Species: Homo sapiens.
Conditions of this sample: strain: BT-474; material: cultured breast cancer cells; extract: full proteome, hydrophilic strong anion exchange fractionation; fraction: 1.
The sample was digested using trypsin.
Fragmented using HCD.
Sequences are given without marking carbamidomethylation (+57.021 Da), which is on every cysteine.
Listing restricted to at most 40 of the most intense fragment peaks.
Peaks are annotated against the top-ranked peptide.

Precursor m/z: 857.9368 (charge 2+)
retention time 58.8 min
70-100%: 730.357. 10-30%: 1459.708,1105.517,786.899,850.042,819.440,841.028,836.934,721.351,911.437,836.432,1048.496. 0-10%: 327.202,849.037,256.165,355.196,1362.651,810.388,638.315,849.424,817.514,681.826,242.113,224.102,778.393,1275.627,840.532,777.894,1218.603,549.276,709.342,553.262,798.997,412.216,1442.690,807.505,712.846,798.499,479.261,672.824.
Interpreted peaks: {"224.102": "int PSG-H2O", "242.113": "int PSG", "256.165": "b2", "355.196": "int LPSG", "412.216": "int PSGIG", "479.261": "b5-H2O", "549.276": "int PSGIGH", "553.262": "y9^2", "638.315": "y11^2", "672.824": "y12-H2O^2", "681.826": "y12^2", "709.342": "y5", "721.351": "y13-H2O^2", "730.357": "y13^2", "777.894": "y14-H2O^2", "778.393": "y14-H2O^2+i", "786.899": "y14^2", "810.388": "y6", "849.424": "prec-NH3^2", "911.437": "y7", "1048.496": "y8", "1105.517": "y9", "1218.603": "y10", "1275.627": "y11", "1362.651": "y12", "1442.690": "y13-NH3", "1459.708": "y13"}
Candidate: [Carbamyl]-VLPSGIGHTTNCFLR
Probability correct: 99%
Alternatives: -
PTMs: carbamylation on the N-terminus
Bond coverage: 10 of 14
Order taken from the database: N11-R15